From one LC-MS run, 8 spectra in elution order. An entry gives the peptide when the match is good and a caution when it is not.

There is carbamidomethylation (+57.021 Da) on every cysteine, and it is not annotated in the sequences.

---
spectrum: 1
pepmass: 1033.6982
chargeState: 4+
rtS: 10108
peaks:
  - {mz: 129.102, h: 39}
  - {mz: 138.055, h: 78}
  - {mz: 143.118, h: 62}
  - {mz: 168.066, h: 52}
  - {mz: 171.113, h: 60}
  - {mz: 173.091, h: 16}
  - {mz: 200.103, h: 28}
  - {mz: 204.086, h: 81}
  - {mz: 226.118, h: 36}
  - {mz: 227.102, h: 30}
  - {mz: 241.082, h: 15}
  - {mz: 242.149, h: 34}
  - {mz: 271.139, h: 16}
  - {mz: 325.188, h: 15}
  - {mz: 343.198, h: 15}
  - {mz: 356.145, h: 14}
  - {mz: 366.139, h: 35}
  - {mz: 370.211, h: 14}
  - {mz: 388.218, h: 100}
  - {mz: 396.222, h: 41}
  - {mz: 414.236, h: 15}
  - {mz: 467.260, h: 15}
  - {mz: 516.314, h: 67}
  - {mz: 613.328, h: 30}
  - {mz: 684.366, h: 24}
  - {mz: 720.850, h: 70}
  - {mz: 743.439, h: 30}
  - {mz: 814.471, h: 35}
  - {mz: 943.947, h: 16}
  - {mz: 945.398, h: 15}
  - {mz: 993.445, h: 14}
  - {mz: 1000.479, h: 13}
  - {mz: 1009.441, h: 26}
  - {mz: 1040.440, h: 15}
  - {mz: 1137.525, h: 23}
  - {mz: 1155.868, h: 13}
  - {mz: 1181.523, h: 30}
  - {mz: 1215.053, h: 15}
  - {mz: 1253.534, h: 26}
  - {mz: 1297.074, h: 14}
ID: AVATAAQAQTGPEEDSGSSEEES(+79.97)DSEEEAETLAQVKPSGK selected as M+2
Confidence: 30%
Other contenders: AVATAAQAQTGPEEDSGSSEEESDS(+79.97)EEEAETLAQVKPSGK selected as M+2 (30%); AVATAAQAQTGPEEDSGSSEEESDSEEEAET(+79.97)LAQVKPSGK selected as M+2 (20%)
Annotated peaks under the best match: 388.218 y4, 516.314 y5, 743.439 y7, 814.471 y8, 171.113 b2, 242.149 b3, 343.198 b4, 414.236 b5, 613.328 b7, 684.366 b8, 129.102 y1-H2O, 370.211 y4-H2O, 943.947 y18-H3PO4(2+), 1137.525 y21-H3PO4(2+), 325.188 b4-H2O, 396.222 b5-H2O, 467.260 b6-H2O, 143.118 a2, 173.091 internal AT, 200.103 internal AQ, 227.102 internal PE, 271.139 internal AAQ, 356.145 internal PEE

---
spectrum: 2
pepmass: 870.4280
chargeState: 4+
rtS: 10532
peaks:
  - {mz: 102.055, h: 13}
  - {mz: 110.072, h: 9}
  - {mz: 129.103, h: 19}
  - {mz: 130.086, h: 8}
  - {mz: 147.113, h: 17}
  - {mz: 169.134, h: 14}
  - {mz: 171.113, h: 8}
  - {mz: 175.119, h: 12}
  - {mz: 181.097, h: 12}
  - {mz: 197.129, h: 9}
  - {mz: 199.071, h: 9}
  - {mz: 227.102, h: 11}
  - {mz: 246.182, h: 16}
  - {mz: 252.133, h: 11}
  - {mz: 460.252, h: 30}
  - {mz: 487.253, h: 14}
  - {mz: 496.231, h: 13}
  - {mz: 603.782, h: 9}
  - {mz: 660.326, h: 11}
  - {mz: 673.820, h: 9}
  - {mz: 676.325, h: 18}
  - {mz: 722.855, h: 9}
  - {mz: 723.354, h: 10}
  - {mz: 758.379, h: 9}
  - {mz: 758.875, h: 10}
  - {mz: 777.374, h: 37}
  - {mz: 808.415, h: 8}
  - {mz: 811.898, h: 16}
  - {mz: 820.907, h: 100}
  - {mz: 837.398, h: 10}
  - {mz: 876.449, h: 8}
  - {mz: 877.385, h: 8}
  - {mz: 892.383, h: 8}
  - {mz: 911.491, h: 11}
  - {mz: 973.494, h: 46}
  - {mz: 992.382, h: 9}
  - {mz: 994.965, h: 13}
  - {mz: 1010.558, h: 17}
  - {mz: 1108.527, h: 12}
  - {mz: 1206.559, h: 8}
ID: SSVKT(+79.97)PETVVPTAPELQASASTDQPVTSEPTSR selected as M+1
Confidence: 45%
Other contenders: S(+79.97)SVKTPETVVPTAPELQASASTDQPVTSEPTSR selected as M+1 (25%); SS(+79.97)VKTPETVVPTAPELQASASTDQPVTSEPTSR selected as M+1 (15%)
Taxon: Homo sapiens
Annotated peaks under the best match: 175.119 y1, 460.252 y4, 676.325 y6, 777.374 y7, 876.449 y8, 973.494 y9, 487.253 y9(2+), 1108.527 b10, 892.383 b8-H2O, 911.491 b9-H3PO4, 496.231 b9-H2O(2+), 1010.558 b10-H3PO4, 102.055 imm. E

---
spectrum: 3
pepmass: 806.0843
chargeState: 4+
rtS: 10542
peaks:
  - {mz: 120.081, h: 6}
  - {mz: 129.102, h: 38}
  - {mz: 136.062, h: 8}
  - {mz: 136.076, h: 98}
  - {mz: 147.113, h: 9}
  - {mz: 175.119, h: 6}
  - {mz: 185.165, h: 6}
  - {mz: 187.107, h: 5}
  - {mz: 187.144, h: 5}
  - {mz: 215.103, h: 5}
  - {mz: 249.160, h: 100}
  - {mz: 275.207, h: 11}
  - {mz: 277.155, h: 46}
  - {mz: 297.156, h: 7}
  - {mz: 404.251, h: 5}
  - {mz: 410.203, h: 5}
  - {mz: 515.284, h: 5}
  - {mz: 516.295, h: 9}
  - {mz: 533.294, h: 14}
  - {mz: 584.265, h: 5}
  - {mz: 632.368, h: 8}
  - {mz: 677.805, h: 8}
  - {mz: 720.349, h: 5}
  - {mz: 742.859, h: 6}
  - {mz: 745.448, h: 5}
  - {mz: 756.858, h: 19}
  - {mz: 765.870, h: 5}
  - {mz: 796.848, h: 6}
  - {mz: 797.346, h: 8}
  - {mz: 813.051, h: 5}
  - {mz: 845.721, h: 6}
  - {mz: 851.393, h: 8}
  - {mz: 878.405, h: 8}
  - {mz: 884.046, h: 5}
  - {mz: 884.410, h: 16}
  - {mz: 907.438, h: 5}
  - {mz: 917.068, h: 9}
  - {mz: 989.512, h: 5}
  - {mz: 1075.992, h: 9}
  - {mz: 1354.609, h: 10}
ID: YLVDGTKPNAGS(+79.97)EEIS(+79.97)S(+79.97)EDDELVEEKK
Confidence: 30%
Other contenders: YLVDGT(+79.97)KPNAGSEEIS(+79.97)S(+79.97)EDDELVEEKK (20%); YLVDGT(+79.97)KPNAGS(+79.97)EEIS(+79.97)SEDDELVEEKK (15%); YLVDGT(+79.97)KPNAGS(+79.97)EEISS(+79.97)EDDELVEEKK (15%)
Taxon: Homo sapiens
Annotated peaks under the best match: 147.113 y1, 275.207 y2, 404.251 y3, 533.294 y4, 632.368 y5, 745.448 y6, 989.512 y8, 277.155 b2, 129.102 y1-H2O, 515.284 y4-H2O, 249.160 a2, 187.107 internal VD-CO, 215.103 internal VD, 136.076 imm. Y

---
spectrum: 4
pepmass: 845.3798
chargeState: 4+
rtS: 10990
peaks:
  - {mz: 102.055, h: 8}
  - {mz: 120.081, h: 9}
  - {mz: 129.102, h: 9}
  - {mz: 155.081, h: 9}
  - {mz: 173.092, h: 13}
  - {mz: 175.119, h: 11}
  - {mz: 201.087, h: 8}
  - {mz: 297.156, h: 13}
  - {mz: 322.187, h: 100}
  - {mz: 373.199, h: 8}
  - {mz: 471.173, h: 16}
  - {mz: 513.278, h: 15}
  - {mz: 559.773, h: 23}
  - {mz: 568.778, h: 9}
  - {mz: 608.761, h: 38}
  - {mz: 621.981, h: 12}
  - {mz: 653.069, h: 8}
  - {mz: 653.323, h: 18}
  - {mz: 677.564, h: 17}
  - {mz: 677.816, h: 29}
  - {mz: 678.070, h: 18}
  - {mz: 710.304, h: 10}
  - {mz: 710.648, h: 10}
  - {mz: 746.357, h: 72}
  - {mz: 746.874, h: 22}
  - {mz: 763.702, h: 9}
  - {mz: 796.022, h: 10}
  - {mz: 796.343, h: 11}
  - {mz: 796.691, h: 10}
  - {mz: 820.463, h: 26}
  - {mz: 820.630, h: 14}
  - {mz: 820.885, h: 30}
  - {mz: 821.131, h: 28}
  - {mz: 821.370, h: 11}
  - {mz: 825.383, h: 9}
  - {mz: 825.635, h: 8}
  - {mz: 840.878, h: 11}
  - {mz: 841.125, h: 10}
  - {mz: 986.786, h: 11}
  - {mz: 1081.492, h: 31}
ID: EAPEEDPRLPDNFRPPGEDFRS(+79.97)PPDDFR selected as M+1
Confidence: 60%
Other contenders: none found
Annotated peaks: 175.119 y1, 322.187 y2, 608.761 y9(2+), 201.087 b2, 1081.492 b19(2+), 559.773 y9-H3PO4(2+), 825.383 b14-NH3(2+), 102.055 a1, 173.092 a2, 820.630 prec-H3PO4(4+), 840.878 prec-NH3(4+), 155.081 internal PG, 471.173 internal FRS(+79.97), 120.081 imm. F, 820.885 prec-H3PO4(4+)+i, 821.131 prec-H3PO4(4+)+2i, 841.125 prec-NH3(4+)+i

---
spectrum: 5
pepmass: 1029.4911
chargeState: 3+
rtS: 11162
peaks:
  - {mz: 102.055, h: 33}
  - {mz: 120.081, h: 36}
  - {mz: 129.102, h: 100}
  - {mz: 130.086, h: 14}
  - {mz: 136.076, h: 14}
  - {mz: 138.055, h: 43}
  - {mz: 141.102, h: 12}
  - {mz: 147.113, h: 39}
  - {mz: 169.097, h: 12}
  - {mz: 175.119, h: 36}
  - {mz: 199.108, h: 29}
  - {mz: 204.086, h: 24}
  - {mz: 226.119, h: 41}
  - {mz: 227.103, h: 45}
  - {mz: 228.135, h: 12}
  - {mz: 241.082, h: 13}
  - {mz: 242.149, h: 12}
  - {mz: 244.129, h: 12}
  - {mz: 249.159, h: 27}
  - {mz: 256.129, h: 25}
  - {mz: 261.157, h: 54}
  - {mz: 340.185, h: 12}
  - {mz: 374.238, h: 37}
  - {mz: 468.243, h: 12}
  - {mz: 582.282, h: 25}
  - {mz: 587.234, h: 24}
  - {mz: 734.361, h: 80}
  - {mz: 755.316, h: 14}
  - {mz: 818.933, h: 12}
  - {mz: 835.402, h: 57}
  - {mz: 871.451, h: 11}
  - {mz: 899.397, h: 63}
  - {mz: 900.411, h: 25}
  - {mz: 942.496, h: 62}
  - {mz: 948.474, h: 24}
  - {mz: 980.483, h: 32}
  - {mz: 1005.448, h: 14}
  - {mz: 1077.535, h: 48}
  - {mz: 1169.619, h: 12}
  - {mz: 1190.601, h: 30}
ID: TSFN(+0.98)KENSLTNNPELQNIAS(+79.97)SNNLLNK selected as M+1
Confidence: 25%
Other contenders: TSFNKEN(+0.98)SLTNNPELQNIAS(+79.97)SNNLLNK selected as M+1 (25%); TSFNKENSLTN(+0.98)NPELQNIAS(+79.97)SNNLLNK selected as M+1 (15%); TSFNKENSLTNN(+0.98)PELQNIAS(+79.97)SNNLLNK selected as M+1 (15%)
Annotated peaks under the best match: 147.113 y1, 261.157 y2, 374.238 y3, 129.102 y1-H2O, 130.086 y1-NH3, 244.129 y2-NH3, 871.451 y8-H3PO4, 942.496 y9-H3PO4, 1169.619 y11-H3PO4, 818.933 y15-H3PO4(2+), 1005.448 b9-NH3, 340.185 internal PEL, 468.243 internal PELQ, 102.055 imm. E, 120.081 imm. F

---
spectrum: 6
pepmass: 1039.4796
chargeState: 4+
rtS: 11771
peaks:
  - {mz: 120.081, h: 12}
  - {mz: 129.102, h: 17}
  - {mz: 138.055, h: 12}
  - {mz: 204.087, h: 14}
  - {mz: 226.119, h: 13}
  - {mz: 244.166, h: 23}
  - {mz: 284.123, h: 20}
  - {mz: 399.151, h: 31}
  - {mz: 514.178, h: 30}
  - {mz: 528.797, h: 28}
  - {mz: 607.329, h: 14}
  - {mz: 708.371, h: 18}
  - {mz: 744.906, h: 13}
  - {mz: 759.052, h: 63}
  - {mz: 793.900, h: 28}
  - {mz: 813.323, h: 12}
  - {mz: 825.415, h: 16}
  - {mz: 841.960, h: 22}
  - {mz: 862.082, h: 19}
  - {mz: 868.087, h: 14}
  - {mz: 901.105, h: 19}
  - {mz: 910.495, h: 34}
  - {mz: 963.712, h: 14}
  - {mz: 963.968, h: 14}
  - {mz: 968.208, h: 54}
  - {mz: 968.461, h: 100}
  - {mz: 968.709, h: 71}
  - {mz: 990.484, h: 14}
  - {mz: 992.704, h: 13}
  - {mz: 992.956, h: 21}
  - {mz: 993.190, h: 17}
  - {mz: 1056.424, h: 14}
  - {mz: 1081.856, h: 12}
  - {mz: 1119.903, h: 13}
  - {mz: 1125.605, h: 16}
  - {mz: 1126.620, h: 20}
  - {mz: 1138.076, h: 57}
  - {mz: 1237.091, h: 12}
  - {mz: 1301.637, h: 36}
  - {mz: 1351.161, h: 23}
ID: ADPGEDDLGGTVDIVES(+79.97)EPENDHGVELLDQNSSIRVPR selected as M+1
Confidence: 60%
Other contenders: none found
Annotated peaks: 528.797 y9(2+), 841.960 y15(2+), 910.495 y16(2+), 607.329 y16(3+), 1138.076 y20(2+), 759.052 y20(3+), 992.704 y36(4+), 284.123 b3, 813.323 b8, 1351.161 y24-H3PO4(2+), 399.151 internal DPGE, 514.178 internal PGEDD, 992.956 y36(4+)+i

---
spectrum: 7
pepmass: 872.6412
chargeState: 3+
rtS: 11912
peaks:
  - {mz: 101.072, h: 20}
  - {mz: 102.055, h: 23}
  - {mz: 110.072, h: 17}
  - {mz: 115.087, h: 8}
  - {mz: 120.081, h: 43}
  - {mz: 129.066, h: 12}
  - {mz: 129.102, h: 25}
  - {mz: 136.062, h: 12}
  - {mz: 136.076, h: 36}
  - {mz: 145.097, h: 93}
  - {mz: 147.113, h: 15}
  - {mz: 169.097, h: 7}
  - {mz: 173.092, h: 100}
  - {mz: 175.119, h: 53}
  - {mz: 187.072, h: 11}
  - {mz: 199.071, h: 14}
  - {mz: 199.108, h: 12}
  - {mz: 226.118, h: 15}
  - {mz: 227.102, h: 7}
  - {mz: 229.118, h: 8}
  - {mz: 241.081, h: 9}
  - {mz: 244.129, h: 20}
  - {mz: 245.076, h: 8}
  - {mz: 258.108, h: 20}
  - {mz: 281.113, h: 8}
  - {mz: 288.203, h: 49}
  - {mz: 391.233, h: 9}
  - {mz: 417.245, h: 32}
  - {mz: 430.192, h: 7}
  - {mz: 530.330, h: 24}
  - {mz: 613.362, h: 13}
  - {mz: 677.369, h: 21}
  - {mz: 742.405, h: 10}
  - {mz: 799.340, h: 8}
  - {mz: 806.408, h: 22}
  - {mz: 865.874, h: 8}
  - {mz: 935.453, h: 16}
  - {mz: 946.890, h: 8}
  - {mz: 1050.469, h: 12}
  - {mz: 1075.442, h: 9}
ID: TAAGEYDS(+79.97)VS(+79.97)ES(+79.97)EDEEM(+15.99)LEIR
Confidence: 60%
Other contenders: TAAGEY(+79.97)DS(+79.97)VSES(+79.97)EDEEM(+15.99)LEIR (15%); TAAGEY(+79.97)DSVS(+79.97)ES(+79.97)EDEEM(+15.99)LEIR (10%); TAAGEY(+79.97)DS(+79.97)VS(+79.97)ESEDEEM(+15.99)LEIR (10%)
Taxon: Homo sapiens
Annotated peaks under the best match: 175.119 y1, 288.203 y2, 417.245 y3, 530.330 y4, 677.369 y5, 806.408 y6, 935.453 y7, 1050.469 y8, 173.092 b2, 244.129 b3, 430.192 b5, 742.405 y6-CH4SO, 226.118 b3-H2O, 145.097 a2, 101.072 internal AG-CO, 129.066 internal AG, 187.072 internal GE, 245.076 internal ED, 258.108 internal AGE, 102.055 imm. E, 136.076 imm. Y

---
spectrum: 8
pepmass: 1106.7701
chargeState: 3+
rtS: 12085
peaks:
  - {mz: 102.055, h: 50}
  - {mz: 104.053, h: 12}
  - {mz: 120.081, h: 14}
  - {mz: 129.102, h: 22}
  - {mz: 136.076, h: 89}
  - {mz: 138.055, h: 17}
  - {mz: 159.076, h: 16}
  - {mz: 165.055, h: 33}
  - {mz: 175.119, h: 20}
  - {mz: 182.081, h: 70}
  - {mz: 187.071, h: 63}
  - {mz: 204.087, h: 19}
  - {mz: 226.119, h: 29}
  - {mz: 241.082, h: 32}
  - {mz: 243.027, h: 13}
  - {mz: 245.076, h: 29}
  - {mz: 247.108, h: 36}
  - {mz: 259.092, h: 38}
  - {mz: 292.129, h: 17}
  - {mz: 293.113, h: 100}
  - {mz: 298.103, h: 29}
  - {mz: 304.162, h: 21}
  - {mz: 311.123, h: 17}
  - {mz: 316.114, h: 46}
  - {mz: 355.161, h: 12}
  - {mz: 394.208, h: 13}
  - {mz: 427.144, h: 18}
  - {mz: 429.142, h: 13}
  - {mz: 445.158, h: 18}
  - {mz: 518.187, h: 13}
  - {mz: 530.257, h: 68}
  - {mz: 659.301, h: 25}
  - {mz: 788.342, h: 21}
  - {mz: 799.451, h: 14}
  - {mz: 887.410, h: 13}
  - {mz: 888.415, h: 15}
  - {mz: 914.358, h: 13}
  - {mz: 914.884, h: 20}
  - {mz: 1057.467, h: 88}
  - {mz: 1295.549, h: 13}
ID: EDMAALEKDYEEVGVDS(+79.97)VEGEGEEEGEEY selected as M+2
Confidence: 40%
Other contenders: EDMAALEKDY(+79.97)EEVGVDSVEGEGEEEGEEY selected as M+2 (15%)
Annotated peaks under the best match: 182.081 y1, 311.123 y2, 245.076 b2, 518.187 b5, 888.415 b8, 1295.549 b11, 293.113 y2-H2O, 429.142 b4-H2O, 102.055 a1, 298.103 internal EGE-H2O, 316.114 internal EGE, 445.158 internal EGEE, 104.053 imm. M, 136.076 imm. Y

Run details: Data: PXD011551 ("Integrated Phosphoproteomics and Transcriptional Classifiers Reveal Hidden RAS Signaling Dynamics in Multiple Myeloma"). Taxon: Homo sapiens. The protease here was trypsin. The peptide ions were fragmented by HCD; the mass spectrometer was Q Exactive Plus.